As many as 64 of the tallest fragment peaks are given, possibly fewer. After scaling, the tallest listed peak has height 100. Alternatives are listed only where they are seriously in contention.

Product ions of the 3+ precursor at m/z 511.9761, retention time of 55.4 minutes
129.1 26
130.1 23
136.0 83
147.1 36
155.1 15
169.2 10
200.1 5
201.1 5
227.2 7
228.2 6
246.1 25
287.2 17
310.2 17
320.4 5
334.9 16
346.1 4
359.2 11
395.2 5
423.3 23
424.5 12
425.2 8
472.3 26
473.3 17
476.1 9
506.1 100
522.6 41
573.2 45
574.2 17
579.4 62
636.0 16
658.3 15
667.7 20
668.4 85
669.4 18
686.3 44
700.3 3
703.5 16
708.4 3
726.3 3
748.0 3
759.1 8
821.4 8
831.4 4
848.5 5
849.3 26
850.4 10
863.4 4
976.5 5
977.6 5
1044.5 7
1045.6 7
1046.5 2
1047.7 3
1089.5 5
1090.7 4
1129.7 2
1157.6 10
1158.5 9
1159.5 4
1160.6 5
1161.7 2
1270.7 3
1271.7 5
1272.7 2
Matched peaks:
147.1,y1
246.1,y2
359.2,y3
472.3,y4
668.4,y6
334.9,y6^2
831.4,y7
667.7,y11^2
200.1,b2
129.1,y1-H2O
346.1,b3-NH3
573.2,b5-NH3
848.5,b7-H2O
1044.5,b9-H2O
1045.6,b9-NH3
1157.6,b10-H2O
579.4,b10-H2O^2
1270.7,b11-H2O
1271.7,b11-NH3
636.0,b11-H2O^2
425.2,b7-NH3^2 or b7-H2O^2
703.5,y12^2 or b6
506.1,parent-H2O^3
136.0,immonium Y
574.2,b5-NH3 13C
669.4,y6 13C
1046.5,b9-NH3 13C
1158.5,b10-H2O 13C
1272.7,b11-NH3 13C
Match: QAYARLYPVLLVK - 0.99
Modified residues: none; Molecular formula: C74H120N18O17; Precursor error: -0.9 ppm; Protein: Large ribosomal subunit protein mL55 (Mrpl55, Q9CZ83); Protein's organism: Mus musculus; Neutral mass: 1532.906 Da; Order taken from the database: Q1-A2, Y3-L6, P8-V9

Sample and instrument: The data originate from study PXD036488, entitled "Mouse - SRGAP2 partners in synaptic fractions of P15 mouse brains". Origin (species): Mus musculus. Sample details: strain: Swiss; material: brain synaptic membrane fraction; time: postnatal day 15; extract: co-immunoprecipitation, on-bead tryptic digest. Proteolysis: trypsin. Spectra were recorded on Orbitrap Fusion using HCD fragmentation. Expect fragment mass errors of up to 0.5 m/z.